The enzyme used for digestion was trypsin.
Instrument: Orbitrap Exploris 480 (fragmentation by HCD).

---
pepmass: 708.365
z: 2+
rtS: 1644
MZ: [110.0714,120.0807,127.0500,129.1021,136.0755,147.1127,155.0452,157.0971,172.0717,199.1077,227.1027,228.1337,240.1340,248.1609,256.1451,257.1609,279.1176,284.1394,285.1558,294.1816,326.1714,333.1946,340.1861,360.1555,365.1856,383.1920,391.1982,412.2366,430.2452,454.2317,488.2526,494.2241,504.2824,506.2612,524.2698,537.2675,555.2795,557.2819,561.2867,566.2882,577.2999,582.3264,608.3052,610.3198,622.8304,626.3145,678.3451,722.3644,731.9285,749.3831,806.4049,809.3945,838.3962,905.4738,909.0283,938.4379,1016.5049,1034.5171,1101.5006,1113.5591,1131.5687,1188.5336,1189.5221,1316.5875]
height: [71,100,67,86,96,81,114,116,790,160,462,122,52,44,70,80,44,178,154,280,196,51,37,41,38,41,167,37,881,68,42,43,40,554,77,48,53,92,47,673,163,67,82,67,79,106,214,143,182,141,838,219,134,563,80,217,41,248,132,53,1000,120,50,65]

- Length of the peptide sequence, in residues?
  Number of residues: 14.

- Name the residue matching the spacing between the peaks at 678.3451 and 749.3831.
  The residue mass of alanine (A) is 71.0371, which matches the gap of 71.0380.

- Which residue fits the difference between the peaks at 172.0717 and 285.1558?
  The step is 113.0841; leucine or isoleucine (L/I) has residue mass 113.0841 and matches it.

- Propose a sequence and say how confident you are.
  GNLPEVGATAPDFK
Match confidence: confident
Not ruled out: none close

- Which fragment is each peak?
  120.0807 imm F, 129.1021 y1-H2O, 147.1127 y1, 155.0452 b2-NH3, 157.0971 internal VG, 172.0717 b2, 199.1077 internal PE-CO, 227.1027 internal PE, 228.1337 internal NL, 257.1609 a3, 285.1558 b3, 294.1816 y2, 326.1714 internal PEV, 340.1861 internal LPE, 360.1555 internal PDF, 365.1856 b4-NH3, 383.1920 internal PEVG, 391.1982 y3-H2O, 454.2317 internal NLPE, 488.2526 y4-H2O, 494.2241 b5-NH3, 506.2612 y4, 555.2795 internal PEVGAT, 557.2819 y11-H2O 2+, 566.2882 y11 2+, 577.2999 y5, 582.3264 a6, 610.3198 b6, 622.8304 y12 2+, 678.3451 y6, 749.3831 y7, 806.4049 y8, 905.4738 y9, 1016.5049 y10-H2O, 1034.5171 y10, 1113.5591 y11-H2O, 1131.5687 y11

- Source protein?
  Thiol peroxidase (tpx, F0RDA7, Cellulophaga lytica), residues 15 to 28.

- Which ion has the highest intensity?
  The ion y11 gives the peak at m/z 1131.5687; it corresponds to the last 11 residues (PEVGATAPDFK), charge 1+.

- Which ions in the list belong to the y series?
  y1, y2, y4, y5, y6, y7, y8, y9, y10, y11 and y12.

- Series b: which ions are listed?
  b2, b3 and b6.